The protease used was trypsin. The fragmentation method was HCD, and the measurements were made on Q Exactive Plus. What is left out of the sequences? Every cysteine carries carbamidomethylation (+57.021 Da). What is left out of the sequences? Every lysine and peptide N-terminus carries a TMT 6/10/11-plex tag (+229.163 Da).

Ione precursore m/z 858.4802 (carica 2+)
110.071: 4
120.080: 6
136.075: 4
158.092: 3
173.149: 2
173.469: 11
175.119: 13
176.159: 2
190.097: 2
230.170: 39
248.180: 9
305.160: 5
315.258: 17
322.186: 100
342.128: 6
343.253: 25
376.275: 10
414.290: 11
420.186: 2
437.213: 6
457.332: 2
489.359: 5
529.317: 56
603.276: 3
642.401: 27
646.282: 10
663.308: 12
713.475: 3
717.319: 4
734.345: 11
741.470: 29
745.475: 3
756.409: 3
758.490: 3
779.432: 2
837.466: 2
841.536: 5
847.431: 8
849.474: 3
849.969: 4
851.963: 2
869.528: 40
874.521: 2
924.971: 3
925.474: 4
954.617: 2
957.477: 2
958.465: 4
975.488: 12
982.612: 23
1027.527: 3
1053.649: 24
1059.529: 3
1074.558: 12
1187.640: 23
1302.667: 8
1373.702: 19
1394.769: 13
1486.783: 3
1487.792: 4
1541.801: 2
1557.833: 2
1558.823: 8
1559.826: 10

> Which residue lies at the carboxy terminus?
Arginine, R.

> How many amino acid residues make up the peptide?
Peptide length = 13 residues.

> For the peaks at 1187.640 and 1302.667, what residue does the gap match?
Peak-to-peak difference 115.027; matches aspartate (D), residue mass 115.027.

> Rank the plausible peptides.
IADLVQIAPEDFR
Match probability: 99%

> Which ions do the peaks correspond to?
| m/z | ion |
|---|---|
| 120.08 | Imm-F |
| 158.09 | y1-NH3+ |
| 175.12 | y1+ |
| 230.17 | tag ion |
| 305.16 | y2-NH3+ |
| 315.26 | a1+ |
| 322.19 | y2+ |
| 342.13 | int. PED |
| 343.25 | b1+ |
| 414.29 | b2+ |
| 420.19 | y3-NH3+ |
| 437.21 | y3+ |
| 529.32 | b3+ |
| 642.40 | b4+ |
| 646.28 | y5-NH3+ |
| 663.31 | y5+ |
| 713.48 | a5+ |
| 717.32 | y6-NH3+ |
| 734.35 | y6+ |
| 741.47 | b5+ |
| 841.54 | a6+ |
| 847.43 | y7+ |
| 849.47 | precursor-H2O++ |
| 849.97 | precursor-NH3++ |
| 869.53 | b6+ |
| 954.62 | a7+ |
| 957.48 | y8-H2O+ |
| 958.47 | y8-NH3+ |
| 975.49 | y8+ |
| 982.61 | b7+ |
| 1053.65 | b8+ |
| 1074.56 | y9+ |
| 1187.64 | y10+ |
| 1302.67 | y11+ |
| 1373.70 | y12+ |
| 1394.77 | b11+ |

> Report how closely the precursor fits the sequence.
By calculation the m/z is 858.4801, which means an error of +0.1 ppm.